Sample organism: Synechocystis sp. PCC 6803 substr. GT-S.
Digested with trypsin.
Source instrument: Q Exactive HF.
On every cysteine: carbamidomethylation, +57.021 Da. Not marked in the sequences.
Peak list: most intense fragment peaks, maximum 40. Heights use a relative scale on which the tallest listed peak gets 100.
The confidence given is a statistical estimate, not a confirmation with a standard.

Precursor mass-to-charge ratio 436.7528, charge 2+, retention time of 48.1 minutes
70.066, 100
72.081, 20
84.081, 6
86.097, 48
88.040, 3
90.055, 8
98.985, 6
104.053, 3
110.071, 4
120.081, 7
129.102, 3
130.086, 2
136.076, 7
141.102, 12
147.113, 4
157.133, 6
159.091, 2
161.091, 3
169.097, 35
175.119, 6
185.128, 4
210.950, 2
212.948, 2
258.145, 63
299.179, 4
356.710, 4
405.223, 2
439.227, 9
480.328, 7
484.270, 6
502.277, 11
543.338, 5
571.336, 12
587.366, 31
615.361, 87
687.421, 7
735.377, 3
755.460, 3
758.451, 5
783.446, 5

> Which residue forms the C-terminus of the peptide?
A, alanine.

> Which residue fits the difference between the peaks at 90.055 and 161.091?
Observed difference: 71.036. Matching residue: alanine (A). Residue mass: 71.037.

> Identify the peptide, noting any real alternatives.
RFPTLPAA
Confidence: 0.90

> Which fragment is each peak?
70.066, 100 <imm. P>
72.081, 20 <?>
84.081, 6 <?>
86.097, 48 <imm. L/I>
88.040, 3 <?>
90.055, 8 <y1>
98.985, 6 <?>
104.053, 3 <?>
110.071, 4 <?>
120.081, 7 <imm. F>
129.102, 3 <?>
130.086, 2 <?>
136.076, 7 <?>
141.102, 12 <PA-CO internal>
147.113, 4 <?>
157.133, 6 <?>
159.091, 2 <?>
161.091, 3 <y2>
169.097, 35 <PA internal>
175.119, 6 <?>
185.128, 4 <?>
210.950, 2 <?>
212.948, 2 <?>
258.145, 63 <y3>
299.179, 4 <b5-H2O^2+>
356.710, 4 <b6^2+>
405.223, 2 <?>
439.227, 9 <?>
480.328, 7 <?>
484.270, 6 <b4-H2O>
502.277, 11 <b4>
543.338, 5 <?>
571.336, 12 <?>
587.366, 31 <a5>
615.361, 87 <b5>
687.421, 7 <?>
735.377, 3 <?>
755.460, 3 <a7>
758.451, 5 <?>
783.446, 5 <b7>

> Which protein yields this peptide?
Phycobiliprotein ApcE (apcE, Q55544), residues 857 to 864.

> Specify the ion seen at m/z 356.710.
The peak at m/z 356.710 is b6^2+: the first 6 residues (RFPTLP), charge 2+.